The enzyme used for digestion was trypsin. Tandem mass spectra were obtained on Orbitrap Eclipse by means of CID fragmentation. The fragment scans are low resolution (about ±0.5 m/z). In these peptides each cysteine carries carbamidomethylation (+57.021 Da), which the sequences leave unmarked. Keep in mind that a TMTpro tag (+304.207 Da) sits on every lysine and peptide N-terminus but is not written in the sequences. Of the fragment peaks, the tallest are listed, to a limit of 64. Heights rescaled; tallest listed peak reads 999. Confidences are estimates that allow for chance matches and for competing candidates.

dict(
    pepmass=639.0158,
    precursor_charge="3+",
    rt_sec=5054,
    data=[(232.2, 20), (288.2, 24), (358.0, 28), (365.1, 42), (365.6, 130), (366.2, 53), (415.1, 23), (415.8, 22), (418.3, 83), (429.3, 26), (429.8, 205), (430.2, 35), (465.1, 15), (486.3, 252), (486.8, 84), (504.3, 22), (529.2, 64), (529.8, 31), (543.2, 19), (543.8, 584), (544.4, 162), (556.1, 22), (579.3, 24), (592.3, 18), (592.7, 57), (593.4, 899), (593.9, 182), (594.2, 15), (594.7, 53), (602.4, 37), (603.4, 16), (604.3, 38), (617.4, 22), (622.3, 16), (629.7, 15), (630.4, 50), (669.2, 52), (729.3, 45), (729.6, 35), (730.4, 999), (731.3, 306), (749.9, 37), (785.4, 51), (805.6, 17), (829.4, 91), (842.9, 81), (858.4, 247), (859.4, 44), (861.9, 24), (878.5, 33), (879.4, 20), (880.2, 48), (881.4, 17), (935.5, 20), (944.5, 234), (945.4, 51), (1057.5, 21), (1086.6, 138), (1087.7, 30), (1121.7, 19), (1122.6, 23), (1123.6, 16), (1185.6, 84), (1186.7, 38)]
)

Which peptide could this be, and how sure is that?
LPDVELDVPESELR (0.99)

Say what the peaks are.
y2 at 288.2, y6²⁺ or b4²⁺ at 365.6, y7²⁺ at 415.1, b1 at 418.3, b5²⁺ at 429.8, b6²⁺ at 486.8, y4 at 504.3, y9²⁺ at 529.2, b7²⁺ at 543.8, b8²⁺ at 593.4, y10²⁺ at 593.9, a3 at 602.4, b3 at 630.4, b4 at 729.6, y6 at 730.4, y6 iso1 at 731.3, y7 at 829.4, b5 at 858.4, b5 iso1 at 859.4, b13-H2O²⁺ at 861.9, y8 at 944.5, y8 iso1 at 945.4, y9 at 1057.5, b7 at 1086.6, b7 iso1 at 1087.7, b8 at 1185.6

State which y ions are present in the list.
y2, y4, y6, y7, y8, y9 and y10.

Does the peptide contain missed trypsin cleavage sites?
The peptide contains none.